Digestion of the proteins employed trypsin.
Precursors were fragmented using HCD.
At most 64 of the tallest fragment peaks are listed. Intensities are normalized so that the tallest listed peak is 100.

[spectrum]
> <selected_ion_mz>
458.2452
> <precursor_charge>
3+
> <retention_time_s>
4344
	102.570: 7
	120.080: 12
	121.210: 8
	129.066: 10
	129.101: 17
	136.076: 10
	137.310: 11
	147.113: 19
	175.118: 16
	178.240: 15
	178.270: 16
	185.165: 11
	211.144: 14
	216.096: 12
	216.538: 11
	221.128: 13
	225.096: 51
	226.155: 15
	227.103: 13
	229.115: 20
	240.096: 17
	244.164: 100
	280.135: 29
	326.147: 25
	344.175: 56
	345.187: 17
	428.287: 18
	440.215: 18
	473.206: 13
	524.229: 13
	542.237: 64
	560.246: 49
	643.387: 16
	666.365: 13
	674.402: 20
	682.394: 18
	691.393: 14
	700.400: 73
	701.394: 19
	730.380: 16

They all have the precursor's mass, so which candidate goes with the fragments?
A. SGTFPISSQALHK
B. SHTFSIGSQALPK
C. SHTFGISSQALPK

Option B, SHTFSIGSQALPK. b and y ions matched: 1 for A, 9 for B and 7 for C.

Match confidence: 99%
Ion assignments: 147.113: y1+, 244.164: y2+, 428.287: y4+, 643.387: y6+, 700.400: y7+, 225.096: b2+, 326.147: b3+, 473.206: b4+, 560.246: b5+, 129.101: y1-H2O+, 226.155: y2-H2O+, 682.394: y7-H2O+, 542.237: b5-H2O+, 211.144: internal LP, 216.096: internal SQ, 120.080: imm F